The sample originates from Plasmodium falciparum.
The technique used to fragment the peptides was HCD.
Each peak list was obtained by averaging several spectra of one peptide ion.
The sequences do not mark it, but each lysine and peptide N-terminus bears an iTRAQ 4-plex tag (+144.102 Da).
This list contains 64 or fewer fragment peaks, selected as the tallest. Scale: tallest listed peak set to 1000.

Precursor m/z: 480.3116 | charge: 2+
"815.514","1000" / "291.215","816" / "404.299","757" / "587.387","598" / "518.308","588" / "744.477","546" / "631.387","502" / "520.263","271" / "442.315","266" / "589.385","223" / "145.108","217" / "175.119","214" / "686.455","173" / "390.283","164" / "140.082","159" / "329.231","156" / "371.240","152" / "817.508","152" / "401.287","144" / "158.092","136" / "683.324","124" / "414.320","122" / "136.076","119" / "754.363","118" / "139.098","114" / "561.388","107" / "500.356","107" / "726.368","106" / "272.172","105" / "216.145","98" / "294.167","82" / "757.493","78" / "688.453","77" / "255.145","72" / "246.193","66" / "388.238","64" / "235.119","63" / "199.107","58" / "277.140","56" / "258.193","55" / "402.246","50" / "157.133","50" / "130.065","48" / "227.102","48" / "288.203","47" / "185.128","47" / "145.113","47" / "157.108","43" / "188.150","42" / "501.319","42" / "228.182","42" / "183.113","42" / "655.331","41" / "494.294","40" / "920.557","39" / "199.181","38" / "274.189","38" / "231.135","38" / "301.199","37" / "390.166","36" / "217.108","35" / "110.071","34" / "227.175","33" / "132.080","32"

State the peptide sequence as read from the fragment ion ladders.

The neutral mass is 958.609 Da for the 2+ precursor at m/z 480.3116.

y ladder, read from the C-terminal end, beginning with water plus a proton (19.018):
y1 175.119: +156.101 = R
y2 272.172: +97.053 = P
y3 371.240: +99.068 = V
y4 518.308: +147.068 = F
y5 631.387: +113.079 = L/I
y6 744.477: +113.090 = L/I
Mass difference, last y ion to MH+: 215.14 = A with the terminal +144.10

Take a proton (1.007) as the start and read the b series from the N-terminus:
b1 216.145: +215.138 = A with the terminal +144.10
b2 329.231: +113.086 = L/I
b3 442.315: +113.084 = L/I
b4 589.385: +147.070 = F
b5 688.453: +99.068 = V
The last b ion falls 253.15 short of MH+ minus water, which corresponds to possibly P + R (order not shown)

Peptide match AILFVPR; calc. mass 958.609 Da. The ladders do not distinguish L from I.

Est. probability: 99%
Fragment ions:
y1: 175.119
y2: 272.172
y3: 371.240
y4: 518.308
y5: 631.387
y6: 744.477
b1: 216.145
b2: 329.231
b3: 442.315
b4: 589.385
b5: 688.453
y1-H2O: 157.108
y1-NH3: 158.092
y2-NH3: 255.145
a1: 188.150
a3: 414.320
a4: 561.388
cleaved tag: 145.108